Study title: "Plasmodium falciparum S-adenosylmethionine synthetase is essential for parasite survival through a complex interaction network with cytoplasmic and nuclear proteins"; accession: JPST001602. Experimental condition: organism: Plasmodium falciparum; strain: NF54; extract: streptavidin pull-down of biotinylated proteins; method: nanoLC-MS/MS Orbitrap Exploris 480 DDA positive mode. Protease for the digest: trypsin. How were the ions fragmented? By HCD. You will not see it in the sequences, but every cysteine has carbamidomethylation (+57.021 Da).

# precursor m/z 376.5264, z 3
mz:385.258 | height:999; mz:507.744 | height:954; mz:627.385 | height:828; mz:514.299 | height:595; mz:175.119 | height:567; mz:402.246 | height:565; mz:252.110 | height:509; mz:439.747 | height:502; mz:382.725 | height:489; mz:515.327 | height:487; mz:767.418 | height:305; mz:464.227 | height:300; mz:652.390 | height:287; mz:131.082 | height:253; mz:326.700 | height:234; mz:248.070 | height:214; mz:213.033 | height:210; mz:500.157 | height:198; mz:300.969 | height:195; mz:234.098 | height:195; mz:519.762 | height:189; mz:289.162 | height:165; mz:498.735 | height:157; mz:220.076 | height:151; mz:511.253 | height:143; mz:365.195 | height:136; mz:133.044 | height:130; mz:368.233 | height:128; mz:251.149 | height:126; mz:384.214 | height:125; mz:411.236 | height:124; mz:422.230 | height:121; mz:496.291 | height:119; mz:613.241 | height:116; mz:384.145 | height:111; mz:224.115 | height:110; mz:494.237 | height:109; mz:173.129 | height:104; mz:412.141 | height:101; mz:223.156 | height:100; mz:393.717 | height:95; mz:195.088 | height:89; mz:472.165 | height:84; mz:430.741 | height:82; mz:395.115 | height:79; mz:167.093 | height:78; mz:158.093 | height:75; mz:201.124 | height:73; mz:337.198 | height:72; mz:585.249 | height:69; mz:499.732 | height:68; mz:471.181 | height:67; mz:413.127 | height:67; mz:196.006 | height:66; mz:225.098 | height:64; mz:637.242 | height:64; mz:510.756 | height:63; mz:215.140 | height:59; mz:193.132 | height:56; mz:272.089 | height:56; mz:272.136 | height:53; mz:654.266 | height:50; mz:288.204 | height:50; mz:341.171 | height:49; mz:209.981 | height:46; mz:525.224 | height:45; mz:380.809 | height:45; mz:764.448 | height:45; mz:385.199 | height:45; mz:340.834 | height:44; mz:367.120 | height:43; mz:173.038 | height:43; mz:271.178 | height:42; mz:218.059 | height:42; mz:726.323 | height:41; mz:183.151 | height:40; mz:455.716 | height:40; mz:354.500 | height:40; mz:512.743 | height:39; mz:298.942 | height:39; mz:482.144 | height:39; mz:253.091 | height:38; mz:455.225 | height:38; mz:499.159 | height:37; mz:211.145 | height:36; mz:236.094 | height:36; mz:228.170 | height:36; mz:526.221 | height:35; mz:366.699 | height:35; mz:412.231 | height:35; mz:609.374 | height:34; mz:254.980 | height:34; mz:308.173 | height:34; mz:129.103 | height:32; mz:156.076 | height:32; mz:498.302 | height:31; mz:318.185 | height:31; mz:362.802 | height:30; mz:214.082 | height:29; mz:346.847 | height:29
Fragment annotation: y1 175.119, y2 289.162, y3 402.246, y4 515.327, y5 652.390, y5 2+ 326.700, y6 767.418, y6 2+ 384.214, y7 2+ 464.227, y8 2+ 507.744, b2 201.124, b5 613.241, b6 726.323, y1-NH3 158.093, y2-NH3 272.136, y4-NH3 498.302, y5-NH3 2+ 318.185, y7-H2O 2+ 455.225, y7-NH3 2+ 455.716, y8-H2O 2+ 498.735, a2 173.129, a5 585.249, CDH internal 413.127, SCDH internal 500.157, C(cam) immonium 133.044
Match: LSCDHIINR (prob. 0.99)
Mods: only the fixed ones
Molecular formula: C46H78N16O15S
Monoisotopic mass: 1126.5553 Da
Precursor error: +1.8 ppm
Matched intensity: 36%
Bond coverage: 8 of 8
Precursor neutral mass: 1126.557 Da